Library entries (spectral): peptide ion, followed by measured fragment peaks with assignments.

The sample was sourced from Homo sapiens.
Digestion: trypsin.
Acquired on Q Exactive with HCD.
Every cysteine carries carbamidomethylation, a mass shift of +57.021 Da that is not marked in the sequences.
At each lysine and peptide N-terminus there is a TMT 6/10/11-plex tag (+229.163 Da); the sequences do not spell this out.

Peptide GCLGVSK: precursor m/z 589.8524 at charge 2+
[110.071,0.021],
[141.140,0.088],
[173.150,0.045],
[175.120,0.045],
[175.157,0.056],
[186.153,0.067],
[188.160,0.101],
[229.167,0.030],
[230.170,1.000] intact tag,
[248.181,0.090],
[259.197,0.030] a1,
[287.192,0.095] b1,
[301.244,0.045],
[303.221,0.043],
[329.239,0.030],
[331.218,0.088],
[333.216,0.043],
[335.212,0.022],
[361.210,0.045],
[363.207,0.033],
[376.276,0.183] y1,
[419.228,0.095] a2,
[430.286,0.031],
[444.302,0.038],
[447.223,0.153] b2,
[463.309,0.213] y2,
[490.320,0.025],
[531.336,0.061],
[532.313,0.092] a3,
[536.348,0.014],
[544.347,0.026],
[550.339,0.064],
[560.307,0.090] b3,
[562.375,0.034] y3,
[580.844,0.028] p-H2O^2,
[581.354,0.031],
[602.405,0.022],
[604.360,0.026],
[617.328,0.181] b4,
[619.402,0.135] y4,
[630.402,0.037],
[631.397,0.026],
[688.400,0.113] a5,
[716.396,0.129] b5,
[717.416,0.041],
[732.481,0.073] y5,
[736.440,0.055],
[803.424,0.065] b6,
[814.494,0.036],
[815.501,0.066],
[816.504,0.067],
[821.442,0.077],
[849.532,0.041],
[892.509,0.032] y6,
[949.535,0.086],
[950.556,0.064],
[1003.552,0.033],
[1004.576,0.045],
[1005.565,0.028],
[1006.557,0.037],
[1019.587,0.047],
[1020.574,0.162],
[1021.583,0.418],
[1022.584,0.440]
Probability correct: 99%

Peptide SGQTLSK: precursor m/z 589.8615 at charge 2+
[120.081,0.042],
[158.093,0.022],
[173.150,0.084],
[175.119,0.091],
[175.157,0.067],
[186.154,0.062],
[188.160,0.095],
[212.104,0.061],
[229.169,0.040],
[230.171,1.000] intact tag,
[248.182,0.040],
[289.209,0.040] a1,
[317.203,0.081] b1,
[330.236,0.041],
[331.220,0.040],
[333.219,0.045],
[358.230,0.105],
[361.213,0.126],
[374.224,0.065] b2,
[376.277,0.209] y1,
[429.267,0.132],
[433.299,0.022],
[436.457,0.033],
[445.300,0.022] y2-H2O,
[460.281,0.056],
[463.310,0.177] y2,
[474.291,0.061] a3,
[502.283,0.115] b3,
[504.339,0.054],
[537.341,0.141],
[548.339,0.036],
[567.850,0.045],
[575.341,0.058] a4,
[576.323,0.122],
[576.406,0.045],
[577.339,0.061],
[580.858,0.062] p-H2O^2,
[581.353,0.077] p-NH3^2,
[584.281,0.042],
[601.306,0.043],
[603.332,0.170] b4,
[675.378,0.039],
[677.443,0.105] y4,
[688.425,0.053] a5,
[716.414,0.115] b5,
[719.427,0.058],
[730.436,0.022],
[803.450,0.093] b6,
[818.494,0.057],
[819.423,0.052],
[821.459,0.079],
[846.471,0.049],
[862.527,0.090] y6,
[949.552,0.125],
[1004.545,0.052],
[1005.560,0.052],
[1006.572,0.057],
[1018.507,0.052],
[1019.515,0.120],
[1020.560,0.227],
[1021.582,0.316],
[1022.590,0.442],
[1024.599,0.483],
[1026.594,0.039]
Probability correct: 98%

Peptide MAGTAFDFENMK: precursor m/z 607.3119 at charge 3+
[102.055,0.031] immonium E,
[103.055,0.064],
[104.053,0.061] immonium M,
[110.072,0.164],
[120.081,1.000] immonium F,
[136.076,0.078],
[175.119,0.035],
[188.160,0.026],
[191.118,0.021],
[226.083,0.020],
[230.171,0.405] intact tag,
[235.108,0.088] int. FD-CO,
[248.181,0.051],
[249.124,0.029] int. FE-CO,
[263.103,0.087] int. FD,
[277.119,0.031] int. FE,
[333.216,0.028] a1,
[343.254,0.040],
[349.245,0.055],
[356.198,0.022],
[361.212,0.076] b1,
[376.277,0.412] y1,
[377.240,0.172],
[390.210,0.021],
[432.250,0.057] b2,
[448.314,0.034],
[458.282,0.056],
[476.308,0.084],
[489.267,0.072] b3,
[489.363,0.027],
[494.320,0.040],
[503.294,0.032],
[507.318,0.151] y2,
[546.288,0.032],
[562.324,0.070] a4,
[572.306,0.085] b4-H2O,
[574.332,0.084],
[576.400,0.024],
[577.355,0.035],
[586.338,0.035],
[590.319,0.225] b4,
[592.316,0.021],
[604.331,0.051] y3-NH3,
[617.323,0.021],
[621.360,0.210] y3,
[633.362,0.058] a5,
[635.321,0.020],
[643.342,0.047] b5-H2O,
[657.378,0.047],
[661.355,0.321] b5,
[663.350,0.023],
[663.431,0.025],
[690.441,0.020],
[711.391,0.034],
[732.390,0.039] y4-H2O,
[733.379,0.065] y4-NH3,
[750.405,0.073] y4,
[770.462,0.029],
[780.430,0.021] a6,
[783.460,0.025],
[808.423,0.050] b6,
[897.483,0.026],
[923.452,0.359] b7,
[998.578,0.041]
Probability correct: 99%

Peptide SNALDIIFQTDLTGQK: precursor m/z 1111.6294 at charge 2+
[110.071,0.163],
[120.081,0.100] immonium F,
[136.076,0.050],
[138.055,0.230],
[168.065,0.102],
[173.149,0.058],
[175.119,0.046],
[175.156,0.025],
[176.160,0.051],
[188.160,0.055],
[204.088,0.087],
[227.102,0.028],
[230.170,0.894] intact tag,
[248.181,0.167],
[289.207,0.056] a1,
[317.202,0.102] b1,
[329.239,0.025],
[343.253,0.060],
[376.276,0.365] y1,
[403.251,0.050] a2,
[431.245,0.144] b2,
[456.339,0.028],
[473.327,0.074],
[474.285,0.156] a3,
[502.283,0.245] b3,
[503.272,0.026],
[504.333,0.072] y2,
[561.357,0.271] y3,
[587.372,0.056] a4,
[615.366,0.145] b4,
[662.405,0.179] y4,
[706.360,0.028],
[713.366,0.027] b5-NH3,
[729.384,0.066],
[730.393,1.000] b5,
[732.440,0.024],
[775.488,0.229] y5,
[815.468,0.027],
[843.478,0.484] b6,
[845.515,0.026],
[853.413,0.023],
[890.517,0.096] y6,
[956.564,0.307] b7,
[966.501,0.045],
[991.569,0.146] y7,
[992.553,0.059],
[1102.621,0.110] p-H2O^2,
[1103.625,0.189] b8,
[1104.612,0.083],
[1119.638,0.087],
[1120.618,0.060],
[1231.653,0.083],
[1266.689,0.222] y9,
[1379.774,0.118] y10,
[1380.753,0.075],
[1447.763,0.097] b11,
[1448.738,0.060],
[1492.858,0.098] y11,
[1493.831,0.053],
[1607.852,0.070],
[2064.032,0.024],
[2065.069,0.039],
[2066.041,0.067],
[2068.090,0.054]
Probability correct: 99%